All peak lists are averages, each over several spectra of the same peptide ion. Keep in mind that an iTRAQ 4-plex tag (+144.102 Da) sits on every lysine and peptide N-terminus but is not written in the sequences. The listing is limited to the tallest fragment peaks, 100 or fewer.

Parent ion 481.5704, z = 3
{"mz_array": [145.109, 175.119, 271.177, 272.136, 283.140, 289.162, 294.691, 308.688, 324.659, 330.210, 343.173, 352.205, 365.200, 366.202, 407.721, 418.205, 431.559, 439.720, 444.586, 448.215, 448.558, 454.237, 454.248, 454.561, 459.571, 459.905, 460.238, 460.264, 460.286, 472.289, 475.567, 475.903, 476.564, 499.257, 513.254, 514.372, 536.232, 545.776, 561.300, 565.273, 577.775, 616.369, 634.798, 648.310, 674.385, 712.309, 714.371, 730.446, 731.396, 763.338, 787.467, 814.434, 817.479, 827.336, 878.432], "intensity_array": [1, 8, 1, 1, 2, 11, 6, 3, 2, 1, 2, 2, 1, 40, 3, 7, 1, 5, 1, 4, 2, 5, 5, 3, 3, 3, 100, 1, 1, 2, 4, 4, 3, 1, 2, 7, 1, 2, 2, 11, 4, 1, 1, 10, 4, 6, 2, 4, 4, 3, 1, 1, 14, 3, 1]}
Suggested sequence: RAPFDM[+15.9949]FENR
Confidence: 99%
Elemental formula: C60[13C]3H95N18[15N]O18S | Theoretical neutral mass: 1441.6894 Da | Explained intensity: 73%
Annotation:
145.109,intact tag
175.119,y1
272.136,y2-17
283.140,y4^2+
289.162,y2
308.688,b4^2+
366.202,b5^2+
418.205,y3
439.720,b6^2+
460.238,parent-64^3+
475.567,parent-18^3+
475.903,parent-18^3+ 13C
513.254,b7^2+
536.232,y8^2+
565.273,y4
577.775,b8^2+
616.369,b4
634.798,b9^2+
648.310,y5-64
712.309,y5
714.371,b5-17
731.396,b5
763.338,y6-64
814.434,b6-64
827.336,y6
878.432,b6

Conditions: The sample was sourced from Plasmodium falciparum. The fragmentation method was HCD.